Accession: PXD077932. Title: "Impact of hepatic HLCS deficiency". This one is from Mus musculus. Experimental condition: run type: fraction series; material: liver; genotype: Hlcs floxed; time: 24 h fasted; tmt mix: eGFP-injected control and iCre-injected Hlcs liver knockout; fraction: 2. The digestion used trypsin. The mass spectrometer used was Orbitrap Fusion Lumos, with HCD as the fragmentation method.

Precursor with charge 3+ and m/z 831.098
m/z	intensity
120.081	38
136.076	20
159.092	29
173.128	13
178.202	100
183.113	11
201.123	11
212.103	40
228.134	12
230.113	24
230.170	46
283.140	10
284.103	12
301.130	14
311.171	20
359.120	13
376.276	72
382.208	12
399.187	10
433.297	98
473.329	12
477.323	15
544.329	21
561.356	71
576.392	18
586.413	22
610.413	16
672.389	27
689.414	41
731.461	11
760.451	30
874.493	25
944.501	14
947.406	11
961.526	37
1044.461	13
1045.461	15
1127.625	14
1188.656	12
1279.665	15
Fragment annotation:
120.081,imm. F
159.092,imm. W
173.128,internal TV-CO
183.113,internal TV-H2O
201.123,internal TV
212.103,b3-H2O
228.134,internal LN
230.113,b3
230.170,tag ion
301.130,internal WN
311.171,b4-H2O
359.120,internal NDE
376.276,y1
382.208,b5-H2O
433.297,y2
544.329,y3-NH3
561.356,y3
672.389,y4-NH3
689.414,y4
760.451,y5
874.493,y6
944.501,y7-NH3
961.526,y7
1188.656,y9
Peptide matches: {"GATVAFLNDEVWNLSNAQQGK(tmt)": 0.90}
Calculated mass: 2490.2706 Da | Intensity explained: 70% | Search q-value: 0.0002 | Source protein: Quinone oxidoreductase-like protein 1 (Cryzl1, Q921W4) | Position in protein: 278-298 | Protein's organism: Mus musculus | Precursor neutral mass: 2490.272 Da | Residues the ladder does not order: G1-T3, V4-W12, N13-L14